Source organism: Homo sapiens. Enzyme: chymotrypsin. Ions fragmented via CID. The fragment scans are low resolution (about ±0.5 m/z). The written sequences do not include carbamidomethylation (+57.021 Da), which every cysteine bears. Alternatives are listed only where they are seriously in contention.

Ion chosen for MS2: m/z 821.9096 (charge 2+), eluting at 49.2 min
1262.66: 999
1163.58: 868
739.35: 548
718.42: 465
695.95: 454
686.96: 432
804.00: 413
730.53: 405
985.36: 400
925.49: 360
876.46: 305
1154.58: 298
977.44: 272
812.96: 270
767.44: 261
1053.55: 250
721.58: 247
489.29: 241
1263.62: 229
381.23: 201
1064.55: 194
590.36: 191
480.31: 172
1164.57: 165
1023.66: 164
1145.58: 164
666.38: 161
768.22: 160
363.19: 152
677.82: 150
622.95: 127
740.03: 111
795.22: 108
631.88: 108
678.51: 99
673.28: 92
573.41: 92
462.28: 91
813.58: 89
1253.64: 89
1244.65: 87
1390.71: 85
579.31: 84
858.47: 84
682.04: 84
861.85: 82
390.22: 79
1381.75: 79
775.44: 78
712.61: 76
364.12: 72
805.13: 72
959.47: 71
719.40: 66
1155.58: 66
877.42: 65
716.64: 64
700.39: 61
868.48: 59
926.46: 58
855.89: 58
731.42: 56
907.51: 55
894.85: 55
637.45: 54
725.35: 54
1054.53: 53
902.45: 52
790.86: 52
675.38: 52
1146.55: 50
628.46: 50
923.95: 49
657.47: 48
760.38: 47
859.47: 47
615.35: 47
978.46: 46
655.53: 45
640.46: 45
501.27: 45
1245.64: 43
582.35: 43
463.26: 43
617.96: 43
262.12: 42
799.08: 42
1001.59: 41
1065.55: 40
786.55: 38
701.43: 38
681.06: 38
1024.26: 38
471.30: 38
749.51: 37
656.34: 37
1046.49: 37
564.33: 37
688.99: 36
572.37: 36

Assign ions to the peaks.
- y3, 381.23
- y4, 480.31
- y5, 579.31
- y6, 666.38
- y7, 767.44
- y8, 868.48
- y9, 925.49
- y10, 1053.55
- y11, 1154.58
- y12, 1253.64
- y13, 1381.75
- b2, 262.12
- b3, 390.22
- b4, 489.29
- b5, 590.36
- b6, 718.42
- b7, 775.44
- b8, 876.46
- b9, 977.44
- b10, 1064.55
- b11, 1163.58
- b12, 1262.66
- b12++, 631.88
- b13, 1390.71
- b13++, 695.95
- b14++, 739.35
- y3-H2O, 363.19
- y4-H2O, 462.28
- y7-H2O, 749.51
- y9-H2O, 907.51
- b4-H2O, 471.30
- b5-H2O, 572.37
- b6-H2O, 700.39
- b8-H2O, 858.47
- b9-H2O, 959.47
- b10-H2O, 1046.49
- b11-H2O, 1145.58
- b12-H2O, 1244.65
- b5-NH3 or b11-H2O++, 573.41
- prec-H2O++, 812.96
- b6 13C, 719.40
- b8 13C, 877.42
- y9 13C, 926.46
- b9 13C, 978.46
- y10 13C, 1054.53
- b10 13C, 1065.55
- y11 13C, 1155.58
- b11 13C, 1164.57
- b12 13C, 1263.62

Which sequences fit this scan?
TCKVTQGTTSVVQSF
Probability: 0.99
Also possible: nothing close

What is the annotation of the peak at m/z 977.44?
The ion observed at m/z 977.44 is b9. It represents the first 9 residues (TCKVTQGTT), charge 1+.

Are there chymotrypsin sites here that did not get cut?
None.